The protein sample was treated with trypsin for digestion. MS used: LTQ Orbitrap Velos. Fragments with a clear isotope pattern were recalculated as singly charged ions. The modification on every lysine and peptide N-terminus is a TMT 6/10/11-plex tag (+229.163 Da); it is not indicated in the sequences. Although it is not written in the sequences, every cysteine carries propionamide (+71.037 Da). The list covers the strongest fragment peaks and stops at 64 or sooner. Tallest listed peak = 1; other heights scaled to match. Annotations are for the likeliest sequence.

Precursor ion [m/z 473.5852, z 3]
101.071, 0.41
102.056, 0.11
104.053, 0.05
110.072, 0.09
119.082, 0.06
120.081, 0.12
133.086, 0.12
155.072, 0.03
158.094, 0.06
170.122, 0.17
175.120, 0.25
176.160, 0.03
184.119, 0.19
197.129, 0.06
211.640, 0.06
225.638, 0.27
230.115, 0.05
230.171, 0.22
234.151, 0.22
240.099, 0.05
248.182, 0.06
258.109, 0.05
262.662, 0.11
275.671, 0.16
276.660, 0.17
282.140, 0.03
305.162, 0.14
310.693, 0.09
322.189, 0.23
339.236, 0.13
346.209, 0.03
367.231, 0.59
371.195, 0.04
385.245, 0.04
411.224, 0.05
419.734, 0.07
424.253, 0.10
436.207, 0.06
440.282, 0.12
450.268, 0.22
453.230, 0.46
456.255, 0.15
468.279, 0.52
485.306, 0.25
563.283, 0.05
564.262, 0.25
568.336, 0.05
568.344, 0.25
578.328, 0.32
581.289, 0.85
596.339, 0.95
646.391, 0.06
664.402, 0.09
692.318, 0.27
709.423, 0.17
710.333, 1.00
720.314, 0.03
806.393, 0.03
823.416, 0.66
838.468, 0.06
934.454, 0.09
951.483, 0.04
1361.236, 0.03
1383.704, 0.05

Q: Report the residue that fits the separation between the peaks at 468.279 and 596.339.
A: The separation is 128.060, consistent with glutamine (Q) at residue mass 128.059.

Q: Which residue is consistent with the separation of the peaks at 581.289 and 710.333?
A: Observed 129.044, residue mass 129.043, matched to glutamate (E).

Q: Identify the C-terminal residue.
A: R = arginine.

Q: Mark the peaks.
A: 175.12 = y1, 322.19 = y2, 453.23 = y3, 581.29 = y4, 710.33 = y5, 823.42 = y6, 951.48 = y7, 367.23 = b1, 184.12 = b1++, 468.28 = b2, 596.34 = b3, 709.42 = b4, 838.47 = b5, 419.73 = b5++, 158.09 = y1-NH3, 305.16 = y2-NH3, 436.21 = y3-NH3, 564.26 = y4-NH3, 692.32 = y5-H2O, 806.39 = y6-NH3, 934.45 = y7-NH3, 450.27 = b2-H2O, 225.64 = b2-H2O++, 578.33 = b3-H2O, 346.21 = b4-H2O++, 411.22 = b5-NH3++, 339.24 = a1, 440.28 = a2, 568.34 = a3, 230.12 = TQ internal, 240.10 = EQ-H2O internal, 258.11 = EQ internal, 371.20 = QLE internal, 101.07 = Q immonium, 102.06 = E immonium, 104.05 = M immonium, 110.07 = H immonium, 120.08 = F immonium, 230.17 = cleaved tag

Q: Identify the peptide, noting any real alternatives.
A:
- HTQLEQMFR	99%

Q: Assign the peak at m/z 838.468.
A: Peak m/z 838.468 -> b5: the first 5 residues (HTQLE), charge 1+.

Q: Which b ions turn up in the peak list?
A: b1, b2, b3, b4 and b5.

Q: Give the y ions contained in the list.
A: y1, y2, y3, y4, y5, y6 and y7.